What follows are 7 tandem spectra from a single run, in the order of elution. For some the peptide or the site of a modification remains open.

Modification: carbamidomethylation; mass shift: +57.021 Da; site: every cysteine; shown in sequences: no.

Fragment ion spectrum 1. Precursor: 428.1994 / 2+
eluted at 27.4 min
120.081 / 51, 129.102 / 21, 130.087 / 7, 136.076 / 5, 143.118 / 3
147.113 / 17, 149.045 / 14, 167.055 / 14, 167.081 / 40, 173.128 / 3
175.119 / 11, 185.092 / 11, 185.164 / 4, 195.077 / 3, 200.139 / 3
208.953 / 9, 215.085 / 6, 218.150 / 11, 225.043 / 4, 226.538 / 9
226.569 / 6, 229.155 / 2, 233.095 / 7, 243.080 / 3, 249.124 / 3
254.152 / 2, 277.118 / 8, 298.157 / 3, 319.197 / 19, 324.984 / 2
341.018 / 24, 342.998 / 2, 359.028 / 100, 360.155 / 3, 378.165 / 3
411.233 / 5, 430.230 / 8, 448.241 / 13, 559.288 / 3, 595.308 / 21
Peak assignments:
  120.08 Imm-F
  129.10 y1-H2O
  130.09 y1-NH3
  147.11 y1
  200.14 y2-H2O
  218.15 y2
  233.10 a2
  243.08 b2-H2O
  298.16 y5(2+)
  319.20 y3
  360.16 internal-FET-H2O
  378.17 internal-FET
  430.23 y4-H2O
  448.24 y4
  595.31 y5
Peptide: EMFETAK
Chance of being right: 99%
Calculated mass: 854.3844 Da | Share of listed intensity explained: 39% | Peptide ends: one end was not made by the enzyme | Order taken from the database: E1-M2

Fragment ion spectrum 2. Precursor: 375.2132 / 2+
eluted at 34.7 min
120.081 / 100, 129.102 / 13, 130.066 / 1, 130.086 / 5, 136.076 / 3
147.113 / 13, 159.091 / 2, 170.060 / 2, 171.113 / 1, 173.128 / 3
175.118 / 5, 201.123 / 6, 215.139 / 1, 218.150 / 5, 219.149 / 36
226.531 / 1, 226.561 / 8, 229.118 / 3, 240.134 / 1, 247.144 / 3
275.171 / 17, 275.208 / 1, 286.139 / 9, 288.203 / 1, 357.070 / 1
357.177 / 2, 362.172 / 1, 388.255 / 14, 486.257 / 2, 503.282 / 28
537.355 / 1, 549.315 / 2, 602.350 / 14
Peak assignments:
  120.08 Imm-F
  129.10 y1-H2O
  130.09 y1-NH3
  147.11 y1
  171.11 internal-IG
  201.12 y2-NH3
  218.15 y2
  219.15 a2
  229.12 internal-DI
  247.14 b2
  275.17 y3
  286.14 internal-DIG
  357.18 internal-DIGA
  362.17 b3
  388.26 y4
  486.26 y5-NH3
  503.28 y5
  602.35 y6
Peptide: FVDIGAK
Chance of being right: 99%
Calculated mass: 748.4119 Da | Share of listed intensity explained: 89% | Peptide ends: one end was not made by the enzyme | Order taken from the database: none

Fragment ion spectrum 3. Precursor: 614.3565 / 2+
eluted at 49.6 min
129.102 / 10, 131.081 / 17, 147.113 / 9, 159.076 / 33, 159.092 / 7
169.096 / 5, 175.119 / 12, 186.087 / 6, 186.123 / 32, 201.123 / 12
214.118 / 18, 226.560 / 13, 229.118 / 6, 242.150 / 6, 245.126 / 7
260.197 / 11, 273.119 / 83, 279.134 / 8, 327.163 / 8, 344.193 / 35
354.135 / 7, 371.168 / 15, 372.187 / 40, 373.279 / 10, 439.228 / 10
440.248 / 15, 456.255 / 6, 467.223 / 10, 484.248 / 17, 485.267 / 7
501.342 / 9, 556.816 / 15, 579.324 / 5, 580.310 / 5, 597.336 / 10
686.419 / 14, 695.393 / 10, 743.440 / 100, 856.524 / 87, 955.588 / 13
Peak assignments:
  129.10 y1-H2O
  131.08 a2
  147.11 y1
  159.08 b2
  186.09 internal-AN
  186.12 internal-NV-CO
  214.12 internal-NV
  242.15 internal-GAI
  245.13 a3
  260.20 y2
  273.12 b3
  344.19 a4
  372.19 b4
  373.28 y3
  485.27 b5
  501.34 y5
  686.42 y7
  743.44 y8
  856.52 y9
  955.59 y10
Peptide: SANVIGGQGAILK
Chance of being right: 99%
Calculated mass: 1226.6983 Da | Share of listed intensity explained: 74% | Peptide ends: one end was not made by the enzyme | Order taken from the database: S1-A2, G7-Q8, G9-A10

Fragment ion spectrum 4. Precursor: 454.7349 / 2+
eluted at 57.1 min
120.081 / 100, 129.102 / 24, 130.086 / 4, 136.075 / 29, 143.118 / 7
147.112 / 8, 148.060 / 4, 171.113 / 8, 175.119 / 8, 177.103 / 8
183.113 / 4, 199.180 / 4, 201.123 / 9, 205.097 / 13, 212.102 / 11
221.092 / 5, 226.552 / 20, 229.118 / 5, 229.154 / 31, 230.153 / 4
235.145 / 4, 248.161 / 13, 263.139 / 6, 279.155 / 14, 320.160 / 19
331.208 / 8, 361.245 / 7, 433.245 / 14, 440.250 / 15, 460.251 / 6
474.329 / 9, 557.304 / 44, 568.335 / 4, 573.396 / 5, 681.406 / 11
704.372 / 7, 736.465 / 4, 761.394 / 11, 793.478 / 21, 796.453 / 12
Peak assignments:
  120.08 Imm-F
  175.12 y1
  177.10 a2
  205.10 b2
  279.16 y5(2+)
  331.21 y3
  460.25 y4
  557.30 y5
  704.37 y6
  761.39 y7
Peptide: FGFPEGVR
Chance of being right: 99%
Calculated mass: 907.4552 Da | Share of listed intensity explained: 41% | Peptide ends: one end was not made by the enzyme | Order taken from the database: G6-V7

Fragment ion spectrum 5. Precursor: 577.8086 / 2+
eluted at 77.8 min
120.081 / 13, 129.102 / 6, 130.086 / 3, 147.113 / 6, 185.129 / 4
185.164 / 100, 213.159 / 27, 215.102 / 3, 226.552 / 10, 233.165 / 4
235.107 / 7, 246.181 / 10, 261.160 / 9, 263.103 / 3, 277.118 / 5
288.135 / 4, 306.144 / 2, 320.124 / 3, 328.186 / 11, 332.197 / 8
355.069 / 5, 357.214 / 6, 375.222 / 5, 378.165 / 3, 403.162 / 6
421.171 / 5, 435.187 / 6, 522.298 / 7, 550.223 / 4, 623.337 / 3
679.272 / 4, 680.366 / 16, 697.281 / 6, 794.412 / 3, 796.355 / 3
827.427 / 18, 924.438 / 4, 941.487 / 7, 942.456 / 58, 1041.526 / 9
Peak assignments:
  120.08 Imm-F
  129.10 y1-H2O
  130.09 y1-NH3
  147.11 y1
  185.16 a2
  213.16 b2
  215.10 internal-VD
  235.11 internal-DF-CO
  246.18 y2
  263.10 internal-DF
  277.12 internal-FE
  288.14 internal-FGT-H2O
  306.14 internal-FGT
  320.12 internal-DFG
  328.19 b3
  357.21 y3-H2O
  375.22 y3
  378.17 internal-TFE
  421.17 internal-DFGT
  435.19 internal-GTFE
  522.30 y4
  623.34 y5
  680.37 y6
  827.43 y7
  924.44 y8-H2O
  942.46 y8
  1041.53 y9
Peptide: LVDFGTFEVK
Chance of being right: 99%
Calculated mass: 1153.6019 Da | Share of listed intensity explained: 82% | Peptide ends: one end was not made by the enzyme | Order taken from the database: none

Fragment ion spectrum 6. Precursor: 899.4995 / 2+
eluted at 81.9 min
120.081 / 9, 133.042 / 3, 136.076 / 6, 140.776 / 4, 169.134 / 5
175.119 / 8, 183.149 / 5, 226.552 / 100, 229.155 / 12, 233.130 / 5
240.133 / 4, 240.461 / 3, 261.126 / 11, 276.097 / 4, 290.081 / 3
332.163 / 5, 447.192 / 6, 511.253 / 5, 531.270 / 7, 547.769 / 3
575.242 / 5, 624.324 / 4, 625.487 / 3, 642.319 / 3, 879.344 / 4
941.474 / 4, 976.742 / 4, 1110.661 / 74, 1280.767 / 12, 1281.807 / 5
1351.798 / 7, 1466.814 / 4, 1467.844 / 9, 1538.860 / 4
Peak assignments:
  175.12 y1
  233.13 a2
  261.13 b2
  332.16 b3
  447.19 b4
  511.25 b6-CH4SO
  575.24 b6
  1110.66 y10
  1280.77 y12
  1351.80 y13
  1466.81 y14
Peptide: M(ox)LADAGIPLGNQTVLLR
Chance of being right: 90%
Calculated mass: 1796.9819 Da | Share of listed intensity explained: 40% | Peptide ends: one end was not made by the enzyme | Order taken from the database: M1-L2, P8-L16

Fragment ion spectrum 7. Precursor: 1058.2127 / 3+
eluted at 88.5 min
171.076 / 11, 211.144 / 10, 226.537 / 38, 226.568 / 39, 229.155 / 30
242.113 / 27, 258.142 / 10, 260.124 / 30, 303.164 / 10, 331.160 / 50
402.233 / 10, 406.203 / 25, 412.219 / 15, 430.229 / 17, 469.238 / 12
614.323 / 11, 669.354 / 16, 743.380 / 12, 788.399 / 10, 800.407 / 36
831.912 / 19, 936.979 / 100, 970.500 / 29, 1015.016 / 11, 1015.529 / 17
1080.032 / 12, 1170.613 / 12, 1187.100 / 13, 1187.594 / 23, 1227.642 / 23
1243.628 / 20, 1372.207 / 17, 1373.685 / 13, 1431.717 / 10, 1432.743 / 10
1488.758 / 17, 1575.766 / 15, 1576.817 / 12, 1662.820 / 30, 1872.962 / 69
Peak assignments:
  1373.69 b14
Peptide: VAASDLMSDVLALSEPGSLLVTGLATPQ(deam)CVR at M+1
Chance of being right: 20%
Alternative assignments: SIVEKLHSEDVFVITNILEEHFPNHPK at M+1 (10%)

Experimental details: This sample is of Fervidobacterium changbaicum origin. Recorded for this sample: strain: CBS-1; genome: CP026721. For digestion, trypsin was used. Acquired on Orbitrap Exploris 480.